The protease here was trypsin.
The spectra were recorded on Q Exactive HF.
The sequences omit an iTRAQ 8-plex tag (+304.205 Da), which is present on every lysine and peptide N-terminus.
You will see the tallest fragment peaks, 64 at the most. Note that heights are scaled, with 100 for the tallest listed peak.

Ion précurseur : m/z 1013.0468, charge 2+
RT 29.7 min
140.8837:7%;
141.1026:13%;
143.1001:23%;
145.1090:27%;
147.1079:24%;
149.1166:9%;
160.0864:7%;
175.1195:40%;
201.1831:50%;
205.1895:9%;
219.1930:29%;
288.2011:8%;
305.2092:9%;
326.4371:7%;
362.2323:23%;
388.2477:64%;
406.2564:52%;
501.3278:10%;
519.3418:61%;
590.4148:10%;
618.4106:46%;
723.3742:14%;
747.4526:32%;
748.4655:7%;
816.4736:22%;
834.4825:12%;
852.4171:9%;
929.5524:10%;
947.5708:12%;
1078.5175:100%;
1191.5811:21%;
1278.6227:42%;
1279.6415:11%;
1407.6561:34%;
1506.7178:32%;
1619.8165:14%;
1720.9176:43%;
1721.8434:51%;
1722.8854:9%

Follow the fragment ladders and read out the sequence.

A neutral mass of 2024.079 Da follows from the precursor at m/z 1013.0468 with charge 2+.

Take water plus a proton (19.018) as the start and read the y series from the C-terminus:
y1 175.1195: +156.1017 = R
y2 288.2011: +113.0816 = L/I
y? 723.3742: +435.1731 = an unassigned stretch
y? 852.4171: +129.0429 = E
y? 1078.5175: +226.1004 = a mass that would fit E + P
y? 1278.6227: +200.1052 = a mass that would fit L/I + S, or T + V
y? 1407.6561: +129.0334 = E
y? 1506.7178: +99.0617 = V
y? 1619.8165: +113.0987 = L/I
From: last y ion; to: whole peptide (MH+); difference: 405.27 = T with the terminal +304.21

b series | from N-terminus | start H+ (1.007):
b1 406.2564: +405.2491 = T with the terminal +304.21
b2 519.3418: +113.0854 = L/I
b3 618.4106: +99.0688 = V
b4 747.4526: +129.0420 = E
b5 834.4825: +87.0299 = S
b6 947.5708: +113.0883 = L/I

Reading, N- to C-terminus: TLVESL[226.1004]E[435.1731]LR (unresolved stretches are given as masses). Read L as L or I.

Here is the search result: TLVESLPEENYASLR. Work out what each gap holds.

226.1004: PE, 226.095 by calculation
435.1731: NYAS, 435.175 by calculation
Total: 2024.073 Da calculated, 2024.079 Da from the precursor.

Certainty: high
Peak labels:
- 175.1195: y1
- 288.2011: y2
- 305.2092: cleaved tag
- 406.2564: b1
- 501.3278: b2-H2O
- 519.3418: b2
- 590.4148: a3
- 618.4106: b3
- 723.3742: y6
- 747.4526: b4
- 816.4736: b5-H2O
- 834.4825: b5
- 852.4171: y7
- 929.5524: b6-H2O
- 947.5708: b6
- 1078.5175: y9
- 1191.5811: y10
- 1278.6227: y11
- 1407.6561: y12
- 1506.7178: y13
- 1619.8165: y14